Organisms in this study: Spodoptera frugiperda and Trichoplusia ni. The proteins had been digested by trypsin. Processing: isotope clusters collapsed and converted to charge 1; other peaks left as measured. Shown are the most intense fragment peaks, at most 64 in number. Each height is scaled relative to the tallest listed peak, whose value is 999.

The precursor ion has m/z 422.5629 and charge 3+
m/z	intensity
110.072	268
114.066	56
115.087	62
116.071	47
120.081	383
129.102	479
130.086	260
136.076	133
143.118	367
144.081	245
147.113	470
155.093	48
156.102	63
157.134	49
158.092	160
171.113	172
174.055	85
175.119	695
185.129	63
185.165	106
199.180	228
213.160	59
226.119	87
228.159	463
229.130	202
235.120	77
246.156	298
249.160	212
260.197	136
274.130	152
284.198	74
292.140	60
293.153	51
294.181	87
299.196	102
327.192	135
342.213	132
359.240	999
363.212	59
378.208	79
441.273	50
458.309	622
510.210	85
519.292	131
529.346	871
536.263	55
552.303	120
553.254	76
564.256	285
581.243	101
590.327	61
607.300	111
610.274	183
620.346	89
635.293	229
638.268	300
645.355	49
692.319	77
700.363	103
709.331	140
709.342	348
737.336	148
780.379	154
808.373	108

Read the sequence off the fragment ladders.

The uncharged mass of the precursor at m/z 422.5629 (3+) is 1264.667 Da.

From a start of water plus a proton (19.018), the y ions read from the C-terminal end:
y1 175.119: +156.101 = R
y2 246.156: +71.037 = A
y3 359.240: +113.084 = L/I
y4 458.309: +99.069 = V
y5 529.346: +71.037 = A
MH+ - last y ion: 736.33 = an unassigned stretch

Beginning at a proton (1.007), read the b ions from the N-terminus:
b 292.140: +291.133 = a gap that may be Q + Y (this step gives no order)
b 510.210: +218.070 = a gap that may be A + M(+15.99), or M + S (this step gives no order)
b 581.243: +71.033 = A
b 638.268: +57.025 = G
b 737.336: +99.068 = V
b 808.373: +71.037 = A

Result: [291.133][218.070]AGVAVLAR, incomplete where a mass is shown. Leu and Ile weigh the same, so both are written L.

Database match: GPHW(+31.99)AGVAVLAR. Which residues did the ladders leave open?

The gap of 291.133 is GPH, calculated 291.133.
The gap of 218.070 is W(+31.99), calculated 218.069.
The peptide's calculated mass is 1264.668 Da.

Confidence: very likely, 90%
Peak identities: 359.24 = y3 | 529.35 = y5 | 175.12 = y1 | 458.31 = y4 | 143.12 = internal-VA-CO | 709.34 = a7 | 638.27 = b6 | 246.16 = y2 | 110.07 = imm(H) | 229.13 = y2-NH3 | 610.27 = a6 | 171.11 = internal-VA | 158.09 = y1-NH3 | 780.38 = a8 | 274.13 = b3-H2O | 737.34 = b7 | 342.21 = y3-NH3 | 808.37 = b8 | 185.17 = internal-VL-CO | 581.24 = b5 | 510.21 = b4 | 235.12 = internal-PH | 553.25 = a5 | 284.20 = internal-AVL | 185.13 = internal-LA | 292.14 = b3 | 213.16 = internal-VL | 157.13 = internal-LA-CO